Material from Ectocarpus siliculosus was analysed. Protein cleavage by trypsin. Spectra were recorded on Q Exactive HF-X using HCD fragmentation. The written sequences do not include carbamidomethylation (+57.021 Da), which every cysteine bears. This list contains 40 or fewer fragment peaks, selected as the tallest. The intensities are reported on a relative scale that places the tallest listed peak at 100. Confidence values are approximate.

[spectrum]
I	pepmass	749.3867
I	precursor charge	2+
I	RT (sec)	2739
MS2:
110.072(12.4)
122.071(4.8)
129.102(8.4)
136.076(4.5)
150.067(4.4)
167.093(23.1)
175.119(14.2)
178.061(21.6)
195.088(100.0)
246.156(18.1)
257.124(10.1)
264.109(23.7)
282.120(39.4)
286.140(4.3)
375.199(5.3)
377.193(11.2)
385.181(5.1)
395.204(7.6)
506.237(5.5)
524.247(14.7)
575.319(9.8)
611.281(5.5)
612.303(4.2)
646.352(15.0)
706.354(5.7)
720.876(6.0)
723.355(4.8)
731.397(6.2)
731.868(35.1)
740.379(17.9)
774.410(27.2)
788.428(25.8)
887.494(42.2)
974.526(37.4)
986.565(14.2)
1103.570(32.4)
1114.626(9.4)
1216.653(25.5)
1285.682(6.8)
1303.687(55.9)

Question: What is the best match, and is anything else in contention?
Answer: GHSLESIQASIEAR
Posterior probability: 0.99

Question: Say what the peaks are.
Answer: 110.07 [imm H], 167.09 [a2], 175.12 [y1], 195.09 [b2], 246.16 [y2], 264.11 [b3-H2O], 282.12 [b3], 375.20 [y3], 377.19 [b4-H2O], 395.20 [b4], 506.24 [b5-H2O], 524.25 [b5], 575.32 [y5], 611.28 [b6], 646.35 [y6], 706.35 [b7-H2O], 720.88 [y13(2+)], 740.38 [p-H2O(2+)], 774.41 [y7], 887.49 [y8], 974.53 [y9], 1103.57 [y10], 1216.65 [y11], 1285.68 [y12-H2O], 1303.69 [y12]
Further peaks fit a co-eluting peptide: AGQQQVVGAVDTVAR/2 at m/z 749.91, with 257.12 [b3], 385.18 [b4], 788.43 [y8], 986.57 [y10], 1114.63 [y11]